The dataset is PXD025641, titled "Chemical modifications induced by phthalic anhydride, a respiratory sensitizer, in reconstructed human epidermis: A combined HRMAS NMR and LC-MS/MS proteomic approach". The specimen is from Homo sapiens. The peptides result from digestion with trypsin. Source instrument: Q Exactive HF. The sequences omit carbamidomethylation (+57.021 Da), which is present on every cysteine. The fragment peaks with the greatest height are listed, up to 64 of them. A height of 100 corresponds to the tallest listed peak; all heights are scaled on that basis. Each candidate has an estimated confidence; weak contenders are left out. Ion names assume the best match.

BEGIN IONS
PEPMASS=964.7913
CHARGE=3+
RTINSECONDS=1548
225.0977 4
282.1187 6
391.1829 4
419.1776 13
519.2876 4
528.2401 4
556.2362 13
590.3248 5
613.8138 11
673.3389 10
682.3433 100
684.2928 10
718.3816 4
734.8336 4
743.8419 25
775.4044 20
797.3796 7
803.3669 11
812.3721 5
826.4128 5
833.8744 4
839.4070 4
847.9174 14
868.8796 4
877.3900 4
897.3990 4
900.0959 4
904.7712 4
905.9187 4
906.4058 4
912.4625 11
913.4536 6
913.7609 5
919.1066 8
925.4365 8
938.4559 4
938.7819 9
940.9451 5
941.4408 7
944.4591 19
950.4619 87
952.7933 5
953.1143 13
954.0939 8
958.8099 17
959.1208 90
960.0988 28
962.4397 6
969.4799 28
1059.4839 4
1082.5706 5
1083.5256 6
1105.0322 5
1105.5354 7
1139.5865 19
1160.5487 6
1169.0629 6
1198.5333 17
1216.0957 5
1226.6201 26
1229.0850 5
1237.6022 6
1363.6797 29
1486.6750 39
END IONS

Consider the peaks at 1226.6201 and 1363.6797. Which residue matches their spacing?
Taking the difference yields 137.0596, in agreement with histidine (H), residue mass 137.0589.

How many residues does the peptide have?
Its length is 28 residues.

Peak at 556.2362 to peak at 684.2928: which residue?
The separation is 128.0566, consistent with glutamine (Q) at residue mass 128.0586.

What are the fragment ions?
| m/z | ion |
|---|---|
| 519.2876 | y5 |
| 590.3248 | y6 +A |
| 718.3816 | y7 +Q |
| 775.4044 | y8 +G |
| 912.4625 | y9 +H |
| 969.4799 | y10 +G |
| 1082.5706 | y11 +I |
| 1139.5865 | y12 +G |
| 1226.6201 | y13 +S |
| 613.8138 | y13^2+ |
| 1363.6797 | y14 +H |
| 682.3433 | y14^2+ |
| 847.9174 | y17^2+ +SSR[Deamidated] |
| 940.9451 | y19^2+ +AD |
| 1105.0322 | y22^2+ +LQS |
| 1169.0629 | y23^2+ +Q |
| 1237.6022 | y24^2+ +H |
| 900.0959 | y26^3+ +SH |
| 919.1066 | y27^3+ +G |
| 282.1187 | b3 +HGS |
| 419.1776 | b4 +H |
| 556.2362 | b5 +H |
| 684.2928 | b6 +Q |
| 797.3796 | b7 +L |
| 925.4365 | b8 +Q |
| 1198.5333 | b11 +SAD |
| 833.8744 | b15^2+ |
| 877.3900 | b16^2+ +S |
| 962.4397 | b18^2+ +GI |
| 1059.4839 | b20^2+ +GH |
| 673.3389 | y14-H2O^2+ |
| 839.4070 | y17-NH3^2+ |
| 1160.5487 | y23-NH3^2+ |
| 1229.0850 | y24-NH3^2+ |
| 868.8796 | b16-NH3^2+ |
| 391.1829 | a4 |
| 528.2401 | a5 |
| 959.1208 | p-NH3^3+ |
| 225.0977 | internal SH |
| 941.4408 | y19^2+ M+1 |
| 1105.5354 | y22^2+ M+1 |

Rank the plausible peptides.
- HGSHHQLQSADSSR[Deamidated]HSGIGHGQASSAVR, probability 0.90